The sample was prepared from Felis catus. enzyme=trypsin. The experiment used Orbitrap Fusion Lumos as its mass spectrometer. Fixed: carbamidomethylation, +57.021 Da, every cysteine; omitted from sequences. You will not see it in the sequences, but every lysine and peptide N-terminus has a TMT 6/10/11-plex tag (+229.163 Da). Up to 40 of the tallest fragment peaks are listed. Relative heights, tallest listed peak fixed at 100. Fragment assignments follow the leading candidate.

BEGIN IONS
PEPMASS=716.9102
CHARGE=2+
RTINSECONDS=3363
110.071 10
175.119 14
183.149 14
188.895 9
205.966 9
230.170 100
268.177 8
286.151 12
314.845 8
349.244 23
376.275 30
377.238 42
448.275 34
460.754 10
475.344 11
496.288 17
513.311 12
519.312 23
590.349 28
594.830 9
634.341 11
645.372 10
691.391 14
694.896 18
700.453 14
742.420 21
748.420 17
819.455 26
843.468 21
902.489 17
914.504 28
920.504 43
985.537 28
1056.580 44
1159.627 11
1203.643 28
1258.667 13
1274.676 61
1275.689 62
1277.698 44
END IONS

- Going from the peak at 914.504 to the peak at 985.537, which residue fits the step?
  With a residue mass of 71.037, alanine (A) matches the gap of 71.033.

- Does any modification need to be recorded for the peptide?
  No, none to report.

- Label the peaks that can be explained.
  175.119 [y1], 513.311 [y5], 742.420 [y8], 843.468 [y9], 914.504 [y10], 985.537 [y11], 1056.580 [y12], 377.238 [b1], 448.275 [b2], 519.312 [b3], 590.349 [b4], 691.391 [b5], 748.420 [b6], 819.455 [b7], 920.504 [b8], 286.151 [y3-NH3], 496.288 [y5-NH3], 902.489 [b8-H2O], 349.244 [a1], 230.170 [whole tag]

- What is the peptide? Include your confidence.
  FAAATGATPIAGR
Reliability: 99%

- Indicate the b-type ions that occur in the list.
  b1, b2, b3, b4, b5, b6, b7 and b8.

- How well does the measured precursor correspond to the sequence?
  +1.5 ppm, based on a calculated m/z of 716.9091.